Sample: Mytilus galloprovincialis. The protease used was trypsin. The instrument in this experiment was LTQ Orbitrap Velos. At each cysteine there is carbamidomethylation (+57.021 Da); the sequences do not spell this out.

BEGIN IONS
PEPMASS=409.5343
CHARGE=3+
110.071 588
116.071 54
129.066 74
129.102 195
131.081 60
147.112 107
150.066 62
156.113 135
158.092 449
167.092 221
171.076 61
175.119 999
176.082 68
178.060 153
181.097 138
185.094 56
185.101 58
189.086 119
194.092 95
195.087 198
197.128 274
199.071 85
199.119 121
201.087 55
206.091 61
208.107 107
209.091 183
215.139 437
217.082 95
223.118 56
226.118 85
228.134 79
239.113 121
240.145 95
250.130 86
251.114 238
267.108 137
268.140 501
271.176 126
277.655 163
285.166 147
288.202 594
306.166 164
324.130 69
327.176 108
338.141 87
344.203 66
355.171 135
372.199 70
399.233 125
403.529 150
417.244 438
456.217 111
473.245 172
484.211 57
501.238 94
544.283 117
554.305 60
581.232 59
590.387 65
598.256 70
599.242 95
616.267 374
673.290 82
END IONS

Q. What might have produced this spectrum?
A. QRSEDGHEIR
Posterior probability: 0.99

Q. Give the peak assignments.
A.
* 175.119 = y1+
* 288.202 = y2+
* 110.071 = H immonium
* 268.140 = b2-NH3+
* 158.092 = y1-NH3+
* 417.244 = y3+
* 616.267 = b5+
* 167.092 = int. GH-CO
* 195.087 = int. GH
* 473.245 = a4+
* 306.166 = y5++
* 277.655 = y4++
* 403.529 = precursor-H2O+++
* 285.166 = b2+
* 267.108 = int. HE
* 355.171 = b3-NH3+
* 271.176 = y2-NH3+
* 399.233 = y3-H2O+
* 239.113 = int. HE-CO
* 189.086 = int. SE-CO
* 217.082 = int. SE
* 599.242 = b5-NH3+
* 501.238 = b4+
* 199.071 = int. SE-H2O
* 673.290 = b6+
* 598.256 = b5-H2O+
* 372.199 = b3+
* 324.130 = int. GHE
* 344.203 = a3+
* 554.305 = y4+
* 484.211 = b4-NH3+

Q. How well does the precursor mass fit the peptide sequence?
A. The expected m/z is 409.5339, making the error +0.9 ppm.

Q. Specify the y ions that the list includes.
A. y1, y2, y3, y4 and y5.

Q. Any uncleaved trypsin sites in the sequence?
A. Number missed: 1, directly after R2.

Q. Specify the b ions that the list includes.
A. b2, b3, b4, b5 and b6.